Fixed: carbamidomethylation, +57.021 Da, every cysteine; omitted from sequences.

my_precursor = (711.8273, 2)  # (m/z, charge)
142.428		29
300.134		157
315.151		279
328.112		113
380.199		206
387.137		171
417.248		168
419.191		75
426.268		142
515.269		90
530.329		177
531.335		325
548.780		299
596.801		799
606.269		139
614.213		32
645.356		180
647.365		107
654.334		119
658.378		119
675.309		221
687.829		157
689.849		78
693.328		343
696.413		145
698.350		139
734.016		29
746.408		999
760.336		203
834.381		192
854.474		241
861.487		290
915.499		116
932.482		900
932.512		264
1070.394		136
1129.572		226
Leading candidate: DDPYWTDLLER
ID confidence: 99%
Alternatives: none
Mods: none
Chemical formula: C64H91N15O22
Intensity explained: 40%
Cleavages seen: 7 of 10
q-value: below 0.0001
From protein: Protein VAC14 homolog (SPBC25H2.03, P87145)
Residues: 725-735
Species: Schizosaccharomyces pombe
Order taken from the database: L9-R11
Assigned peaks:
142.428		29 "?"
300.134		157 "?"
315.151		279 "?"
328.112		113 "b3"
380.199		206 "?"
387.137		171 "?"
417.248		168 "y3"
419.191		75 "?"
426.268		142 "?"
515.269		90 "?"
530.329		177 "y4"
531.335		325 "?"
548.780		299 "?"
596.801		799 "y9++"
606.269		139 "?"
614.213		32 "?"
645.356		180 "y5"
647.365		107 "?"
654.334		119 "?"
658.378		119 "?"
675.309		221 "?"
687.829		157 "?"
689.849		78 "?"
693.328		343 "?"
696.413		145 "?"
698.350		139 "?"
734.016		29 "?"
746.408		999 "y6"
760.336		203 "?"
834.381		192 "?"
854.474		241 "?"
861.487		290 "?"
915.499		116 "?"
932.482		900 "y7"
932.512		264 "?"
1070.394		136 "?"
1129.572		226 "?"

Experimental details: The specimen is from Schizosaccharomyces pombe 927. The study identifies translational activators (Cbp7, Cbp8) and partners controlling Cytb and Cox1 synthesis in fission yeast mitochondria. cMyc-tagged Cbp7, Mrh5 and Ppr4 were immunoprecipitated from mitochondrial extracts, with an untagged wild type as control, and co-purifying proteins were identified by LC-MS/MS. Sample conditions: material: mitochondria; extract: anti-cMyc immunoprecipitate. Protease: trypsin. Instrument for these spectra: timsTOF Pro.